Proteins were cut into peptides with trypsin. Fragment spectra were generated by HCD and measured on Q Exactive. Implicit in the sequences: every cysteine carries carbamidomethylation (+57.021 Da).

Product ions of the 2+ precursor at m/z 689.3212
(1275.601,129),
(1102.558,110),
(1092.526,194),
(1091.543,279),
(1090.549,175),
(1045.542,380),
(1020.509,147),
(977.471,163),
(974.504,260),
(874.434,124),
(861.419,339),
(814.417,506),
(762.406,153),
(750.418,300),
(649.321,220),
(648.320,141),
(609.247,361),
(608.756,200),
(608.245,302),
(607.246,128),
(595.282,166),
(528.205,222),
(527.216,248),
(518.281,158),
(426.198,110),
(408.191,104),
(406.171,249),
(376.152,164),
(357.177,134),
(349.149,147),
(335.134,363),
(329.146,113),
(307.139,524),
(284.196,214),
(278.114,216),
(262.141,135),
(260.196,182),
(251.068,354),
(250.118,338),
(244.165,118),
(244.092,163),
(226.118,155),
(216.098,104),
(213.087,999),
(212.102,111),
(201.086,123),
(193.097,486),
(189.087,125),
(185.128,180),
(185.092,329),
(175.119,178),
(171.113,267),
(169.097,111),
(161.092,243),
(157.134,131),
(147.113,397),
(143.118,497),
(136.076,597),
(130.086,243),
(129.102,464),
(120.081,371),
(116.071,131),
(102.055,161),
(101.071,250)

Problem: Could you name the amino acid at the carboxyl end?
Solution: K = lysine.

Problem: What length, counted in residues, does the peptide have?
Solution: Number of residues: 11.

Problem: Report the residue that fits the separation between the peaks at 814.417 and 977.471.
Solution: Gap 163.054: tyrosine (Y), residue mass 163.063.

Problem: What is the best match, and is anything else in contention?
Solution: TSPDYPFLM[Oxidation]YK
Match probability: 99%

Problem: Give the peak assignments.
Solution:
120.081: immonium F
129.102: y1-H2O
130.086: y1-NH3
136.076: immonium Y
147.113: y1
161.092: a2
189.087: b2
595.282: y9++
750.418: y6-CH4SO
814.417: y6
977.471: y7

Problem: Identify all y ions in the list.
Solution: y1, y6, y7 and y9.

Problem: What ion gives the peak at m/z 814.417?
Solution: m/z 814.417 is due to y6, that is, the last 6 residues (PFLMYK), charge 1+.

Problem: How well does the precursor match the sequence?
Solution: The error is -3.2 ppm, given a calculated m/z of 689.3234.

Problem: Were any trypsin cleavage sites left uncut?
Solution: No missed sites.